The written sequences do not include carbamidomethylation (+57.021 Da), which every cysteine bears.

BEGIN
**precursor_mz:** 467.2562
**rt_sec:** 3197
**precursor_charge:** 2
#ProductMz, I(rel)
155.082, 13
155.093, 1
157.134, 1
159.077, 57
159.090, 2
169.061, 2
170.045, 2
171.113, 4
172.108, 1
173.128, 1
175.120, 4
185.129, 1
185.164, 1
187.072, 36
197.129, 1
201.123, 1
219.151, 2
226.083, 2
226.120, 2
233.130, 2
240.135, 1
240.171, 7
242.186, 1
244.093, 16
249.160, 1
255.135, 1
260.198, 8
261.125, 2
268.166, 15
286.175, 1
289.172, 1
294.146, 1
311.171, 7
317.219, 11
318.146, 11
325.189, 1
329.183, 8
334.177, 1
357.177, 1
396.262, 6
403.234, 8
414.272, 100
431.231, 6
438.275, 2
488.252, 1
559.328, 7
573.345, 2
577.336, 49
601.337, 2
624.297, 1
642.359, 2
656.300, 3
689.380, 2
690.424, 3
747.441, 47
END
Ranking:
  GEGIYPGIK, probability 0.99
Modified residues: none
Formula: C43H68N10O13
Precursor error: +1.2 ppm
Intensity explained: 85%
From protein: Uncharacterized protein (THAPSDRAFT_31113, B8BSI6)
Protein positions: 62-70
Neutral mass: 932.498 Da
Order taken from the database: G1-E2, I8-K9
Labelled peaks: 155.082 internal-PG; 159.077 a2; 169.061 b2-18; 171.113 internal-GI; 187.072 b2; 226.083 b3-18; 233.130 internal-YP-28; 242.186 y2-18; 244.093 b3; 260.198 y2; 261.125 internal-YP; 268.166 internal-PGI; 289.172 y5^2; 317.219 y3; 318.146 internal-YPG; 329.183 a4; 334.177 internal-GIY; 357.177 b4; 396.262 y4-18; 414.272 y4; 431.231 internal-GIYP; 577.336 y5; 656.300 b7-18; 690.424 y6; 747.441 y7

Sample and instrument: Recorded for this sample: organism: Thalassiosira pseudonana; strain: CCMP1335; material: whole cells; treatment: cobalt added (no zinc); time: log phase; medium: EDTA-buffered trace metal seawater medium. Proteins were digested with trypsin. The mass spectrometer used for acquisition was Q Exactive.